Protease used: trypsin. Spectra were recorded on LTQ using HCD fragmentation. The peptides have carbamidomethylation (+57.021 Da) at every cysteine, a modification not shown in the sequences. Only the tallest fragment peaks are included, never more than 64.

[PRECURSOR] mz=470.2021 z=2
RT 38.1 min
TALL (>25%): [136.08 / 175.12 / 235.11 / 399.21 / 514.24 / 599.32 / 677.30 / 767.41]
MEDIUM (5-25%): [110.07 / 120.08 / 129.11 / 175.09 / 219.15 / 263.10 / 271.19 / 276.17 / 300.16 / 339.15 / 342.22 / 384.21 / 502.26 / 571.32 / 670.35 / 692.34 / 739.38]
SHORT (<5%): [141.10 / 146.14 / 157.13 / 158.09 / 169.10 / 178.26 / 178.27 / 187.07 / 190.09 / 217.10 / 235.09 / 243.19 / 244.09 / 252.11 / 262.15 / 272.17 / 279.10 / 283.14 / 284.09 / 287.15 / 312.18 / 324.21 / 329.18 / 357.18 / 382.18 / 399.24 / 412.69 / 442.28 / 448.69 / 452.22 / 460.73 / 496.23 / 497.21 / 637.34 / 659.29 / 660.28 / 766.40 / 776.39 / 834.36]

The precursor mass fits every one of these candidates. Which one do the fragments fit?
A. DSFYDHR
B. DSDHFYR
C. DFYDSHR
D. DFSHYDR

Answer: C

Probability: 0.99
Explained peaks:
a2+	235.11
y5+	677.30
y4+	514.24
y3+	399.21
Y immonium	136.08
y1+	175.12
F immonium	120.08
y5++	339.15
b2+	263.10
H immonium	110.07
y5-NH3+	660.28
y6++	412.69
y2+	312.18
y5-H2O+	659.29
internal-YD	279.10
y1-NH3+	158.09
y4-NH3+	497.21
y3-NH3+	382.18
y4-H2O+	496.23